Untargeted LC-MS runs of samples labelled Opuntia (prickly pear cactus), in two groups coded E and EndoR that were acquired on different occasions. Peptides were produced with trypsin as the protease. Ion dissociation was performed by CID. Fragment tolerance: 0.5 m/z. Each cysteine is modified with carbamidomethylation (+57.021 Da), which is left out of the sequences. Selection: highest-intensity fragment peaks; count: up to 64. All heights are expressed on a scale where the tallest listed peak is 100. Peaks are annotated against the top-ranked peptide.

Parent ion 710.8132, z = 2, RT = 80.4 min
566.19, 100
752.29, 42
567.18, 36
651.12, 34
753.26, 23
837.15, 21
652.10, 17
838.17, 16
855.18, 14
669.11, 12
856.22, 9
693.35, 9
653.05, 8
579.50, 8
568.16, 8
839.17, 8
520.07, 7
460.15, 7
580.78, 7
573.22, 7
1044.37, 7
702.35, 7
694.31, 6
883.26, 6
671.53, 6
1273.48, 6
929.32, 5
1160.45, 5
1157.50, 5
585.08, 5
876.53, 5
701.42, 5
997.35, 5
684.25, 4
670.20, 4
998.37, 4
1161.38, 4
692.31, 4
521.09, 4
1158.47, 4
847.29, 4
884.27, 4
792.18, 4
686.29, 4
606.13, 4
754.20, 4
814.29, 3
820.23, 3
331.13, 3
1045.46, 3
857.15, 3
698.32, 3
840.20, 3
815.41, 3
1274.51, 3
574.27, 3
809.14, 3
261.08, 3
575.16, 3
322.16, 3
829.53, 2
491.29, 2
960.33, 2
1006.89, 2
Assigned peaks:
  322.16 y2
  566.19 y4
  752.29 y5
  883.26 y6
  997.35 y7
  1160.45 y8
  580.78 y8 2+
  261.08 b2
  669.11 b5
  855.18 b6
  1273.48 y9-H2O
  520.07 b4-H2O
  651.12 b5-H2O
  837.15 b6-H2O
  567.18 y4 13C
  670.20 b5 13C
  753.26 y5 13C
  856.22 b6 13C
  884.27 y6 13C
  1161.38 y8 13C
First choice: EMYNMWPFFR (very strong)
Theoretical neutral mass: 1419.6104 Da
Mass error: +1.0 ppm
Matched intensity: 61%
Bonds covered: 6 of 9
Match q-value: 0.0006
Precursor neutral mass: 1419.612 Da
Order taken from the database: E1-M2, P7-F8, F9-R10